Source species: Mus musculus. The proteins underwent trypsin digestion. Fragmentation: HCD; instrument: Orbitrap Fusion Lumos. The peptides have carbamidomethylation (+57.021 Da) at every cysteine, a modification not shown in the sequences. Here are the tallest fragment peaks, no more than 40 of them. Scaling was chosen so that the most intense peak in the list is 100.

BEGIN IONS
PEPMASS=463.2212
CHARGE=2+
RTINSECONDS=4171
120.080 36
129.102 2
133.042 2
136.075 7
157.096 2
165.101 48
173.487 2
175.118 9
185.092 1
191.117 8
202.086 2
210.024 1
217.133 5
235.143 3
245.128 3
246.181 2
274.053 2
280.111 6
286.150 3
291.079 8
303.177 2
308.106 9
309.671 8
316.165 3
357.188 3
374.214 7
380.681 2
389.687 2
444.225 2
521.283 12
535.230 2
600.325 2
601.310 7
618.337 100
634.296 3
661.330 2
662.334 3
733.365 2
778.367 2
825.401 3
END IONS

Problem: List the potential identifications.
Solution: FCPFAQR (prob. 0.99)

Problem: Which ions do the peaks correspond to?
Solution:
- imm(F), 120.080
- imm(C(cam)), 133.042
- y1, 175.118
- PF-CO internal, 217.133
- PF internal, 245.128
- a2, 280.111
- y2-NH3, 286.150
- y2, 303.177
- b2, 308.106
- y5++, 309.671
- PFA internal, 316.165
- y3-NH3, 357.188
- y3, 374.214
- y6++, 389.687
- PFAQ internal, 444.225
- y4, 521.283
- y5-NH3, 601.310
- y5, 618.337
- y6, 778.367